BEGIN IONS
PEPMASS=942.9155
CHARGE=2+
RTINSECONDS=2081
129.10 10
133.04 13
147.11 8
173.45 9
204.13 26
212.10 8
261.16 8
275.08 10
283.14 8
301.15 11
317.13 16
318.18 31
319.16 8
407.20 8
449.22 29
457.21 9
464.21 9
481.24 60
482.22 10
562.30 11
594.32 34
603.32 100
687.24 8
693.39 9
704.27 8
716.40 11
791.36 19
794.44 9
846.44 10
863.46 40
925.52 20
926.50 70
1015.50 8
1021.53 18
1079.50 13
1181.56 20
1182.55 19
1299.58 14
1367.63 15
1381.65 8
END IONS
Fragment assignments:
- 129.10: y(1)-H2O
- 147.11: y(1)
- 261.16: y(2)
- 449.22: y(4)
- 562.30: y(5)
- 791.36: y(15)^2+
- 1015.50: y(10)-CH4SO
- 1079.50: y(10)
- 1299.58: y(12)
Rank 1: TDSPNAGYAM[+15.9949]NNAIGMNK (probable)
Modified residues: oxidation on M10
Molecular formula: C76H121N23O29S2
Share of listed intensity explained: 16%
Bond coverage: 7 of 17
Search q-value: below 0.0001
Protein: NADH-ubiquinone oxidoreductase chain G (SMUL_0201, A0AA86DX19)
Neutral mass: 1883.816 Da
Stretches of unproven order: T1-S3, P4-A6, G7-Y8, A9-A13, G15-M16

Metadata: Species in the dataset: Sulfurospirillum multivorans and Sulfurospirillum cavolei NBRC 109482. Recorded for this sample: material: cells; extract: crude extract, short SDS gel cleanup. Digestion of the proteins employed trypsin. Precursors were fragmented using HCD; instrument: Orbitrap Fusion.